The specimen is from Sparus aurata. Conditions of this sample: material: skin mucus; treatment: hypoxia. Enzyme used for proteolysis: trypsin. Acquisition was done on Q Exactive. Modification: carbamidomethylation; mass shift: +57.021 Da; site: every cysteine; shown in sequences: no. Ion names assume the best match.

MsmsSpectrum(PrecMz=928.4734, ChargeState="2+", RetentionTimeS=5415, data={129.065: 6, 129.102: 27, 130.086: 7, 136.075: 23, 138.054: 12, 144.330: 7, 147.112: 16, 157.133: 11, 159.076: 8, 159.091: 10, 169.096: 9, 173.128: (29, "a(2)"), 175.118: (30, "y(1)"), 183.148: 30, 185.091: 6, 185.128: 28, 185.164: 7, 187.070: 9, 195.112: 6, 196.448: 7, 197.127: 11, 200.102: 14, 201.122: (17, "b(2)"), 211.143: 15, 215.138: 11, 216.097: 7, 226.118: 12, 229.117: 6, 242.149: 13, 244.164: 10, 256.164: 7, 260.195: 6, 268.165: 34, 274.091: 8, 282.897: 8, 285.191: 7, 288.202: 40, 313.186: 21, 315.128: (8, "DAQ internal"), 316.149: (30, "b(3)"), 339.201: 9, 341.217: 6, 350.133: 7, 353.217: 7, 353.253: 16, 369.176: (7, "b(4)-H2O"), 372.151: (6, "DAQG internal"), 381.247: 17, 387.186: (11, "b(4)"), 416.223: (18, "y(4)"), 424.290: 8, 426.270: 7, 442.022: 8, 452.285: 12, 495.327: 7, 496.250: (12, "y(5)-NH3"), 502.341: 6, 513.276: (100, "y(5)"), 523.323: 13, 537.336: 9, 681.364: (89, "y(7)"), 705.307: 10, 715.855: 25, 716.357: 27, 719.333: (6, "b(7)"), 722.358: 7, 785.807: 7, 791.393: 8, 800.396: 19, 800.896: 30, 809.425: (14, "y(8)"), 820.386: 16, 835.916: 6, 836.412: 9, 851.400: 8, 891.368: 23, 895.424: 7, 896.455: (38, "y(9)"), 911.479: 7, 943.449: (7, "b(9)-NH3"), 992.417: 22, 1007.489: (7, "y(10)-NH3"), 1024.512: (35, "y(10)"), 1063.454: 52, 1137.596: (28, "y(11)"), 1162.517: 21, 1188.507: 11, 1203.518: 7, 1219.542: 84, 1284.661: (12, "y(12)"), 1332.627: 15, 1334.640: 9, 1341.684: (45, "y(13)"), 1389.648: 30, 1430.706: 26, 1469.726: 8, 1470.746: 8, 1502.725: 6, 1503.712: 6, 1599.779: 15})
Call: SLDAQGFLQSQPAPPGSR
Confidence: 0.90
Not ruled out: none in contention
PTMs: none
Theoretical neutral mass: 1854.9224 Da
Precursor mass error: +5.3 ppm
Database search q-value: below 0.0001
Protein match: Protein misato homolog 1 (MSTO1, A0A671Z347)
Measured neutral mass: 1854.932 Da